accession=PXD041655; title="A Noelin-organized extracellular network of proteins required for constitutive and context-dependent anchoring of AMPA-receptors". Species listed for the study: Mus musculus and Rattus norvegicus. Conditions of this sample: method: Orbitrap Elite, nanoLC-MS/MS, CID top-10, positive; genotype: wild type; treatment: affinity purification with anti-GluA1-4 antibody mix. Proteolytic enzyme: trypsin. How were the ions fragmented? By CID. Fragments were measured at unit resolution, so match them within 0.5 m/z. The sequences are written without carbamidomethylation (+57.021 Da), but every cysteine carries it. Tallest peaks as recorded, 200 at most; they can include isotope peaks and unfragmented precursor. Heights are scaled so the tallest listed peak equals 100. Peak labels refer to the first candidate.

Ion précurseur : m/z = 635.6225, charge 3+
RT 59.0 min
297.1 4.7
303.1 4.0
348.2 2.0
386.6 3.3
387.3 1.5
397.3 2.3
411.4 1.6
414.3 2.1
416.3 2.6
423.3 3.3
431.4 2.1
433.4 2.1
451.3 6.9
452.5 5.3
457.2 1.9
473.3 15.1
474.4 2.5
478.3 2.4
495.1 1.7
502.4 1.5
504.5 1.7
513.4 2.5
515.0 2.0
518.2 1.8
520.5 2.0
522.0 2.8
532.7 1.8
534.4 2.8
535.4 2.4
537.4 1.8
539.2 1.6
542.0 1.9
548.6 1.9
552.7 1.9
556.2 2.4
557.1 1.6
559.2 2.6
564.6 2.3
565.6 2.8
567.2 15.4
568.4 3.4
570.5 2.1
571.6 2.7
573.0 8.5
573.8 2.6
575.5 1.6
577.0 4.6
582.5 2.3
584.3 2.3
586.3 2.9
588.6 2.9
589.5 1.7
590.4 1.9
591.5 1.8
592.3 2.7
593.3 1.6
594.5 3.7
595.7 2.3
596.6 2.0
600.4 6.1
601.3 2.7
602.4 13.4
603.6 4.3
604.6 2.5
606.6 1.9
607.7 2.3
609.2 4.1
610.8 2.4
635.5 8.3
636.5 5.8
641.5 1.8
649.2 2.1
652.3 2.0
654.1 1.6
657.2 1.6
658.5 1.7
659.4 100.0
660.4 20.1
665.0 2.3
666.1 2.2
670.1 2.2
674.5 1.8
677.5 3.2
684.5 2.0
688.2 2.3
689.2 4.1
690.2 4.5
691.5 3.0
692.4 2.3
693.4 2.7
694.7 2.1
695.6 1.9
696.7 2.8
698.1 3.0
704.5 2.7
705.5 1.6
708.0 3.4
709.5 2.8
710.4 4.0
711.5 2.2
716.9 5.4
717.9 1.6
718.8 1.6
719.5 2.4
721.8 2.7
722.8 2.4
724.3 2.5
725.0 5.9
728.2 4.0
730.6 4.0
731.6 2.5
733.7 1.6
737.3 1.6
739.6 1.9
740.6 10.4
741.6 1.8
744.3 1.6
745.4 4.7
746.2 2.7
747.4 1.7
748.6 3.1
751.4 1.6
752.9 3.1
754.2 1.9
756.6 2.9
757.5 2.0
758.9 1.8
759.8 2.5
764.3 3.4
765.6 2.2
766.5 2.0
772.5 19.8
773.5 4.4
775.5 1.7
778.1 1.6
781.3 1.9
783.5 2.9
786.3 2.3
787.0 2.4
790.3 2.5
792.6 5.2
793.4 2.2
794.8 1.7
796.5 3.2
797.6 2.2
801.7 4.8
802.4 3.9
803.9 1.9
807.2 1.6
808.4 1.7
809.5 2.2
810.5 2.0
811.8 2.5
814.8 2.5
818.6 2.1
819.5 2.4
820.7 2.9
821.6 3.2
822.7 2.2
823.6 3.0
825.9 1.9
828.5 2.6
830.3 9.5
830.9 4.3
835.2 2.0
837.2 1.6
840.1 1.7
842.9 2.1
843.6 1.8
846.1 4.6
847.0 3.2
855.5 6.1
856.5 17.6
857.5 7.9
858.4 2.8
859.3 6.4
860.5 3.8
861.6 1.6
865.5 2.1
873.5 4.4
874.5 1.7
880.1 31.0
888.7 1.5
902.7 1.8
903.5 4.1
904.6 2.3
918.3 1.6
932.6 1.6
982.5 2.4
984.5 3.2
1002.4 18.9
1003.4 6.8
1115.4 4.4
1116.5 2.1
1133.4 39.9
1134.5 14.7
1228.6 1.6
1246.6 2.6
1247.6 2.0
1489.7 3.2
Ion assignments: y3 at 303.1; y4 at 416.3; b4 at 451.3; y5 at 473.3; y5 iso1 at 474.4; b10++ or a6 at 567.2; y6 at 602.4; y6 iso1 at 603.6; y7 at 659.4; y7 iso1 at 660.4; y8 at 772.5; y8 iso1 at 773.5; b16++ at 830.3; b17++ at 880.1; y9 at 903.5; y9 iso1 at 904.6; b9 at 1002.4; b9 iso1 at 1003.4; b10 at 1133.4; b10 iso1 at 1134.5; b14 at 1489.7
Interpretation: TGYESGDYEMLGEGLGVK
Confidence: 0.99
Molecular formula: C82H125N19O31S; Calculated monoisotopic mass: 1903.8510 Da; Cleavages seen: 10 of 17; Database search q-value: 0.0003; Residues whose order the peaks leave open: T1-E4, S5-E9